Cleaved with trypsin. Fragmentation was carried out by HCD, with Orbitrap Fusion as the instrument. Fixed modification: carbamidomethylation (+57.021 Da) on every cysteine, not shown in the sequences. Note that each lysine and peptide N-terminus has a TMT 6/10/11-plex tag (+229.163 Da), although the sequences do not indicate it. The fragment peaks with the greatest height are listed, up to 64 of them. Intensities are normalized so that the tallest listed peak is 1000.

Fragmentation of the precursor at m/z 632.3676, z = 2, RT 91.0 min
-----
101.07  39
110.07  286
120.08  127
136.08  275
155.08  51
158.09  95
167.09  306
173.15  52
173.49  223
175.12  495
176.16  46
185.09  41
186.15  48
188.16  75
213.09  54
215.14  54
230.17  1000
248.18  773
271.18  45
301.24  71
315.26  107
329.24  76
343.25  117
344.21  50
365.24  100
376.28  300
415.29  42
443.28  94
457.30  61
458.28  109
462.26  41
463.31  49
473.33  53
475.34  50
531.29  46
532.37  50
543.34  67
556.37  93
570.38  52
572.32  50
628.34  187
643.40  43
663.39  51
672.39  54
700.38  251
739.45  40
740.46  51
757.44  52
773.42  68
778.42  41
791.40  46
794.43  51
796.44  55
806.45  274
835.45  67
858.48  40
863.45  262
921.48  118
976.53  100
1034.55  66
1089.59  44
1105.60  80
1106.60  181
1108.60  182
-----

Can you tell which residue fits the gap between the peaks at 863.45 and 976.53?
With a residue mass of 113.08, leucine or isoleucine (L/I) matches the gap of 113.08.

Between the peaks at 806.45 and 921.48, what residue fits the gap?
The gap equals 115.03 and corresponds to aspartate (D), which has a residue mass of 115.03.

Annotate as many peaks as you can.
y1+ 175.12, y7+ 806.45, y8+ 921.48, b1+ 343.25, b2+ 458.28, b4+ 572.32, b5+ 700.38, b6+ 863.45, b7+ 976.53, y1-NH3+ 158.09, y2-NH3+ 271.18, a1+ 315.26, a5+ 672.39, a6+ 835.45, Q immonium 101.07, Y immonium 136.08, cleaved tag 230.17

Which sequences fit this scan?
IDGGQYILR (prob. 99%)